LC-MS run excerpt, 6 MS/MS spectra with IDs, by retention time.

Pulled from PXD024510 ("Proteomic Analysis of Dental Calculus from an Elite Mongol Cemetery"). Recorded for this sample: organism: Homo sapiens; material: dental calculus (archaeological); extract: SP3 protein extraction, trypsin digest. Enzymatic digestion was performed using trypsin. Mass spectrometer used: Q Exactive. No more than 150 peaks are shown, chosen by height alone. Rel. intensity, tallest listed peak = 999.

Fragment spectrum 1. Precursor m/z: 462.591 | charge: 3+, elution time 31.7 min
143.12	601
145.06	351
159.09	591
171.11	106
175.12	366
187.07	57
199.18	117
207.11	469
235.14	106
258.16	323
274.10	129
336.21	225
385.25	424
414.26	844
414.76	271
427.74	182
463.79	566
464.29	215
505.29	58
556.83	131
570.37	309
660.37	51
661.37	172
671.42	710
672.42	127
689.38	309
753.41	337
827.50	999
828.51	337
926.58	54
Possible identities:
1. SGEWVGVTGKPIR (99%)
Intensity explained: 62%; Backbone bonds with an ion: 8 of 12
Matched peaks:
y8: 827.50
y8^2: 414.26
y6: 671.42
imm(W): 159.09
y3: 385.25
y1: 175.12
b2: 145.06
y8 isotope: 828.51
y5: 570.37
y8^2 isotope: 414.76
y6^2: 336.21
y10^2: 556.83
b3: 274.10
y6 isotope: 672.42
GE internal: 187.07
y9: 926.58

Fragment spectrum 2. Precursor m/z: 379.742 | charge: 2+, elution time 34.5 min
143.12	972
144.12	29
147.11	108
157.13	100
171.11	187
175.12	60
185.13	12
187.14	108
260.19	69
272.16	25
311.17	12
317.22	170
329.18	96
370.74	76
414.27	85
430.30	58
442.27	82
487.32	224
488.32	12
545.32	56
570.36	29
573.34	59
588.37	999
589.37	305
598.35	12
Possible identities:
1. GITGIGLK (99%)
Intensity explained: 85%; Backbone bonds with an ion: 6 of 7
Matched peaks:
y6: 588.37
a2: 143.12
y6 isotope: 589.37
y5: 487.32
b2: 171.11
y3: 317.22
y1: 147.11
b4: 329.18
prec-H2O^2: 370.74
y2: 260.19
y4: 430.30
a2 isotope: 144.12
y6-H2O: 570.36
b3: 272.16
b4-H2O: 311.17
y5 isotope: 488.32

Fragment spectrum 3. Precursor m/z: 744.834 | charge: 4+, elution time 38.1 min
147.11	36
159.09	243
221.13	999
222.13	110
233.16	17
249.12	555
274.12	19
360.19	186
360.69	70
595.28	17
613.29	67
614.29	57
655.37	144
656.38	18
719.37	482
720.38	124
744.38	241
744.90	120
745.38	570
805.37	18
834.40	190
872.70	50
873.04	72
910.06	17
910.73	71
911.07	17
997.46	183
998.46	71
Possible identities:
1. TFIC[Carbamidomethyl]SEKEEDAGPTNNWYDPAEM[Oxidation]KK (90%)
Intensity explained: 73%; Backbone bonds with an ion: 6 of 24
Matched peaks:
a2: 221.13
b2: 249.12
y6: 719.37
imm(W): 159.09
y7: 834.40
y6^2: 360.19
y8: 997.46
y6-CH4SO: 655.37
y6 isotope: 720.38
a2 isotope: 222.13
y8 isotope: 998.46
y6^2 isotope: 360.69
y1: 147.11
IC[Carbamidomethyl] internal: 274.12
y13^2: 805.37
y6-CH4SO isotope: 656.38
y23^3: 910.06

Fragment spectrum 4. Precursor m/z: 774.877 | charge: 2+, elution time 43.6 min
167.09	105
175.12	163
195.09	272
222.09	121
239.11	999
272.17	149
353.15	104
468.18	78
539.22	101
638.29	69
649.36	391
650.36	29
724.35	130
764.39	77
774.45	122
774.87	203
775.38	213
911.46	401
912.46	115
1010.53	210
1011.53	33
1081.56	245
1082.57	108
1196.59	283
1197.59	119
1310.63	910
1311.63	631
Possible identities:
1. THNDAVFDIYTPR (99%)
Intensity explained: 87%; Backbone bonds with an ion: 10 of 12
Matched peaks:
b2: 239.11
y11: 1310.63
y11 isotope: 1311.63
y7: 911.46
y5: 649.36
y10: 1196.59
y9: 1081.56
y8: 1010.53
prec^2: 774.87
y1: 175.12
y2: 272.17
y12^2: 724.35
y10 isotope: 1197.59
y7 isotope: 912.46
y9 isotope: 1082.57
b3: 353.15
b5: 539.22
b4: 468.18
y6: 764.39
b6: 638.29
y8 isotope: 1011.53
y5 isotope: 650.36

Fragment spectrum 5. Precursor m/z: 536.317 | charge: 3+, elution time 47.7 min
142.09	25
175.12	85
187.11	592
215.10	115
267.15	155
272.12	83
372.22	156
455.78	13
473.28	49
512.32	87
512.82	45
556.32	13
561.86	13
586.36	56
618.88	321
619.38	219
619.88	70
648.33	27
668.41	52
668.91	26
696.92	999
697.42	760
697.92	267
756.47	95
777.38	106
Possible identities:
1. DVGVNVLVVRPGQVR (99%)
Intensity explained: 85%; Backbone bonds with an ion: 8 of 14
Matched peaks:
y13^2: 696.92
y13^2 isotope: 697.42
a2: 187.11
y11^2: 618.88
y13^2 2nd isotope: 697.92
y11^2 isotope: 619.38
b2: 215.10
y9^2: 512.32
y1: 175.12
b3: 272.12
y11^2 2nd isotope: 619.88
y12^2: 668.41
y9^2 isotope: 512.82
y12^2 isotope: 668.91
y10^2: 561.86
y5: 556.32
y8^2: 455.78

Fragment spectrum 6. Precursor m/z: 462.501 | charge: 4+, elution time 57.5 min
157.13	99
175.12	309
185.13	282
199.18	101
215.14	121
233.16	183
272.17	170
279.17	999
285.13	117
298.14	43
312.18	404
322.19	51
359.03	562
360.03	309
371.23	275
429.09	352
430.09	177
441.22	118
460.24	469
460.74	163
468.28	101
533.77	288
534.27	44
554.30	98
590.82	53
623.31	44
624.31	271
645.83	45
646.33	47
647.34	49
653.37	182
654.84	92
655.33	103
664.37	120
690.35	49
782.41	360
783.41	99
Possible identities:
1. KLEPAEIFHEVLEHR (99%)
Intensity explained: 47%; Backbone bonds with an ion: 11 of 14
Matched peaks:
y7^2: 460.24
y2: 312.18
y6: 782.41
y1: 175.12
y8^2: 533.77
b3: 371.23
y5: 653.37
y7^2 isotope: 460.74
y3: 441.22
FH internal: 285.13
y10^2 isotope: 655.33
b4: 468.28
y6 isotope: 783.41
y4: 554.30
y10^2: 654.84
b11^2: 647.34
y11^2: 690.35
y10-H2O^2 isotope: 646.33
y10-H2O^2: 645.83
y8^2 isotope: 534.27
EPA internal: 298.14